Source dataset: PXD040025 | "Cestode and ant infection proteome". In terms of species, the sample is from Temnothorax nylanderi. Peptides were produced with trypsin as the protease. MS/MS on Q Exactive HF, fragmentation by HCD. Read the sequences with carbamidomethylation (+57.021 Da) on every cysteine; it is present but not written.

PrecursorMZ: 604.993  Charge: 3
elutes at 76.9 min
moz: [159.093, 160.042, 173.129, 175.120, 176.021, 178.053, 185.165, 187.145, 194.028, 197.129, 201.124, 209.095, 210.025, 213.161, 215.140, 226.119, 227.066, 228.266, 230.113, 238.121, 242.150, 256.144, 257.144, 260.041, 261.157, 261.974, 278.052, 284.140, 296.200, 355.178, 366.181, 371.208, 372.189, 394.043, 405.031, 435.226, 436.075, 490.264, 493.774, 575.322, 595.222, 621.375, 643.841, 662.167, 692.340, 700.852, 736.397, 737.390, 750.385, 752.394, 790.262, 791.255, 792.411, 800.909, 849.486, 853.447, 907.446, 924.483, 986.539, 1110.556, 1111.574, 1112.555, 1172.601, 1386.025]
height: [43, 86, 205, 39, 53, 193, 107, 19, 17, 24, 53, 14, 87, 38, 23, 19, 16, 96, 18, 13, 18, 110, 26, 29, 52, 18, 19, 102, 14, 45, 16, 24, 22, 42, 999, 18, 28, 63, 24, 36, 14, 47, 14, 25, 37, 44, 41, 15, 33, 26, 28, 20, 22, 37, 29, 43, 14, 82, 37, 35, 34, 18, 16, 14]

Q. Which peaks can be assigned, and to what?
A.
- 175.12: y1
- 185.17: a2
- 213.16: b2
- 296.20: b3-H2O
- 493.77: y8²⁺
- 621.38: y5
- 692.34: y12-NH3²⁺
- 700.85: y12²⁺
- 736.40: y6
- 750.39: y13²⁺
- 800.91: y14²⁺
- 849.49: y7
- 986.54: y8
- 1172.60: y10

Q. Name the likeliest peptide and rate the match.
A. VLTVNNGEHLDGILYR (firm, 99%)

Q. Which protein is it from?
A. Glycogen debranching enzyme (LOC112459369, A0A6J1QAB0, Temnothorax curvispinosus), residues 60 to 75 (shared; other genes: 1).

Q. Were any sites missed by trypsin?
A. Missed sites: 0.

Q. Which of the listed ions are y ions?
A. y1, y5, y6, y7, y8, y10, y12, y13 and y14.

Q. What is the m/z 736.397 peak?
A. m/z 736.397: y6, the last 6 residues (DGILYR), charge 1+.